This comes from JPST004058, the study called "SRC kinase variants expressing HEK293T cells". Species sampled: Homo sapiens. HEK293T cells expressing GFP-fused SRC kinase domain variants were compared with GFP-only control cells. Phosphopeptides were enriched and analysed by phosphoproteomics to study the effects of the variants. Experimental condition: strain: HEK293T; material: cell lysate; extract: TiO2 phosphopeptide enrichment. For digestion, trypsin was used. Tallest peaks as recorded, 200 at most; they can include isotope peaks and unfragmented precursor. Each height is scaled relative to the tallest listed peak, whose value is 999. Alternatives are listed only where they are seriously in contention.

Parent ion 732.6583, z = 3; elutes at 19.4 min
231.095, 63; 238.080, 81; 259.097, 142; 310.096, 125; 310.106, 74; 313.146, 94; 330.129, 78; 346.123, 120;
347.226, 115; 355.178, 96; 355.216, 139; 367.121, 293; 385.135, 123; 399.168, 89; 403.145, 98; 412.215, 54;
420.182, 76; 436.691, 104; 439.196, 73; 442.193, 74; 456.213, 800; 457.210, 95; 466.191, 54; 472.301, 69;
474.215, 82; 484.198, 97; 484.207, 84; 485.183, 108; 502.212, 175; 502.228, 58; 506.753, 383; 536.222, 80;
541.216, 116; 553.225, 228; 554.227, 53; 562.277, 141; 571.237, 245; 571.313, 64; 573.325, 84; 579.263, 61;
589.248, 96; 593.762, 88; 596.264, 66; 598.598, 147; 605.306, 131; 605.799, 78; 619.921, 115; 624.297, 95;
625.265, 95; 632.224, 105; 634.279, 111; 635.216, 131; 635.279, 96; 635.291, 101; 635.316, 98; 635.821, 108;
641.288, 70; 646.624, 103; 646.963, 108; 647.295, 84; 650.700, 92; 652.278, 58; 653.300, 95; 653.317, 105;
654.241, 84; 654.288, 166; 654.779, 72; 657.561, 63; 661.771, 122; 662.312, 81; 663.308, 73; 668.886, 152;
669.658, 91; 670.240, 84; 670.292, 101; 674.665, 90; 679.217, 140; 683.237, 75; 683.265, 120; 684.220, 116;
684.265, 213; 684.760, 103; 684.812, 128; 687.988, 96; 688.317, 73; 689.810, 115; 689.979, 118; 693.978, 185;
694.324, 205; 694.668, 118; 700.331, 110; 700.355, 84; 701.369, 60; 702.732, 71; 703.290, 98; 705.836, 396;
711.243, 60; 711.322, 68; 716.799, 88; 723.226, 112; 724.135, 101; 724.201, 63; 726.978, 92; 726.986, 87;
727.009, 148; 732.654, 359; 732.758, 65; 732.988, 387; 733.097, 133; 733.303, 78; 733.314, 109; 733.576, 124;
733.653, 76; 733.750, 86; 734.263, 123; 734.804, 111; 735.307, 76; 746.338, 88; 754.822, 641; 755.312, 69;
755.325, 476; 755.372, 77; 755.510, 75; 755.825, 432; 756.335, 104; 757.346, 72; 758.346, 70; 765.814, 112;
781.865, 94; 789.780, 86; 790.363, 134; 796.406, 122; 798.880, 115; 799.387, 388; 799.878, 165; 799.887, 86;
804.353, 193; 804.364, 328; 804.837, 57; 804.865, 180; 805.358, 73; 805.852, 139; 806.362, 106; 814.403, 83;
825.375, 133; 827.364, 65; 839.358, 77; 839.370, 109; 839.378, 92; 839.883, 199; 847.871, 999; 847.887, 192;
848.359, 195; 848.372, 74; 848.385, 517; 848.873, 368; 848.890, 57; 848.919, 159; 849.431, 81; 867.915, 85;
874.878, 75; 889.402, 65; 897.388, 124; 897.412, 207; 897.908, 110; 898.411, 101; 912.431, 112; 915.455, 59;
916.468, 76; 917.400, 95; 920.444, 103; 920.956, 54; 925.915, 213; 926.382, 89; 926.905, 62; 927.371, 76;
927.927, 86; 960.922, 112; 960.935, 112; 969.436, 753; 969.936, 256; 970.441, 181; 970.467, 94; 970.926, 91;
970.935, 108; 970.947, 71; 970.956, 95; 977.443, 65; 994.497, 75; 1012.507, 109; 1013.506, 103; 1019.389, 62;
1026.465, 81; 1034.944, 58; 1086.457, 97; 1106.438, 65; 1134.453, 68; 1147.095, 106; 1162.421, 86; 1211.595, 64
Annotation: {"231.095": "a2", "259.097": "b2", "346.123": "b3", "347.226": "y3", "385.135": "b4-H2O", "403.145": "b4", "442.193": "PTNE internal", "474.215": "a5", "484.198": "b5-H2O", "502.212": "b5", "506.753": "y9(2+)", "562.277": "y10-NH3(2+)", "571.237": "b6-H2O", "571.313": "y5", "589.248": "b6", "605.306": "y11-H3PO4(2+)", "646.624": "y18(3+)", "646.963": "y18(3+) M+1", "647.295": "y18(3+) M+2", "654.288": "y11(2+)", "662.312": "y12-H3PO4(2+)", "670.292": "b7-H2O", "700.355": "y6", "705.836": "y13-H3PO4(2+)", "726.978": "parent-NH3(3+)", "732.654": "parent(3+)", "732.988": "parent(3+) M+1", "754.822": "y13(2+)", "755.325": "y13(2+) M+1", "755.372": "y14-H3PO4(2+)", "755.825": "y13(2+) M+2", "796.406": "y7-H2O", "798.880": "y15-H3PO4(2+)", "804.353": "y14(2+)", "814.403": "y7", "839.370": "y15-NH3(2+)", "847.871": "y15(2+)", "848.372": "y15(2+) M+1", "889.402": "b9", "897.412": "y16(2+)", "897.908": "y16(2+) M+1", "898.411": "y16(2+) M+2", "915.455": "y8", "917.400": "y17-NH3(2+)", "920.444": "y18-H3PO4(2+)", "925.915": "y17(2+)", "960.922": "y18-NH3(2+)", "969.436": "y18(2+)", "969.936": "y18(2+) M+1", "970.441": "y18(2+) M+2", "970.935": "y18(2+) M+3", "994.497": "y9-H2O", "1012.507": "y9", "1013.506": "y9 M+1", "1086.457": "b11-H3PO4"}
Peptide: EESGVSVSNS(+79.97)QPTNESHSIK 0.80
Measured neutral mass: 2194.953 Da